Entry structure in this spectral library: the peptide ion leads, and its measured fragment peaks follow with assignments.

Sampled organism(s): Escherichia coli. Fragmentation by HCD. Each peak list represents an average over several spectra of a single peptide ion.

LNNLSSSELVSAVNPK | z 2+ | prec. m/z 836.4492
428.2159 (999)  1217.6432 (551)[y12]
244.1666 (539)[y2]  342.1788 (528)[b3]
228.1352 (500)[b2]  615.3488 (266)[y6]
1130.6104 (251)[y11]  129.1030 (246)[y1-H2O]
358.2114 (245)[y3]  542.3036 (214)
341.2218 (204)  244.1316 (187)
200.1402 (168)[a2]  576.2851 (158)
541.3033 (155)  575.2851 (149)
1043.5762 (145)[y10]  714.4198 (141)[y7]
147.1135 (133)[y1]  331.1626 (132)
341.1823 (129)[y3-NH3]  314.1763 (125)
827.4998 (123)[y8]  203.0858 (120)
175.1197 (120)  229.0945 (114)[int(NN)]
325.1516 (105)[b3-NH3]  956.5405 (101)[y9]
559.2576 (100)  159.0922 (100)
427.2686 (98)  226.1560 (94)[y2-H2O]
323.1731 (93)  1330.7261 (91)[y13]
528.3139 (91)[y5]  457.2793 (90)[y4]
120.0814 (88)  245.1300 (88)
183.1135 (86)  315.1690 (81)[int(NLS)]
P(correct): 99%

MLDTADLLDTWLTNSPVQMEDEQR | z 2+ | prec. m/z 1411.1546
1433.6357 (999)[y12]  1131.5121 (824)[y9]
1546.7227 (707)[y13]  1218.5435 (524)[y10]
1332.5876 (484)[y11]  1948.8868 (445)[y16]
1732.8033 (423)[y14]  1833.8604 (321)[y15]
647.2711 (284)[b6]  760.3564 (282)[b7]
432.2210 (282)[y3]  807.3297 (265)[y6]
935.3873 (225)[y7]  2061.9641 (218)[y17]
303.1781 (213)[y2]  547.2473 (196)[y4]
676.2897 (185)[y5]  827.4291 (169)
742.3447 (154)[b7-H2O]  1950.8527 (153)
873.4403 (140)[b8]  1931.8595 (120)[y16-NH3]
1416.6099 (117)[y12-NH3]  360.1574 (109)[b3]
1089.5148 (103)[b10]  1529.7015 (101)[y13-NH3]
1071.5046 (99)[b10-H2O]  1257.5861 (99)[b11-H2O]
594.3249 (97)  1835.8147 (97)
926.4952 (96)  217.1367 (92)[a2]
988.4663 (89)[b9]  583.3276 (88)
611.3131 (88)  843.4427 (86)
532.2444 (86)[b5]  918.3669 (84)[y7-NH3]
1315.5616 (83)[y11-NH3]  855.4299 (81)[b8-H2O]
P(correct): 99%

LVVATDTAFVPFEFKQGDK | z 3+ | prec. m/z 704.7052
185.1647 (999)[a2]  1095.5457 (966)[y9]
213.1596 (672)[b2]  445.2450 (620)
558.3286 (225)  374.2090 (194)
1194.6169 (185)[y10]  1341.6907 (160)[y11]
394.1763 (151)  548.2773 (148)[y9++]
285.1338 (139)  211.1443 (136)
494.2985 (128)  320.1613 (125)[int(TAF)]
171.1130 (117)[int(VA)]  331.2345 (117)
636.3035 (117)  312.2284 (116)[b3]
688.3306 (115)  199.0716 (110)
270.1086 (108)  581.2913 (105)
147.1129 (101)[y1]  371.1571 (95)
175.1192 (95)  722.3838 (94)[y6]
183.1495 (94)  530.3351 (93)
507.2616 (90)  417.2509 (88)
949.4449 (86)  1010.5751 (80)
257.1387 (79)  447.2208 (77)[y4]
589.2626 (73)  234.1449 (73)
199.1804 (73)  575.3154 (72)[y5]
649.3367 (71)[int(PFEFK)]  217.1347 (68)
P(correct): 99%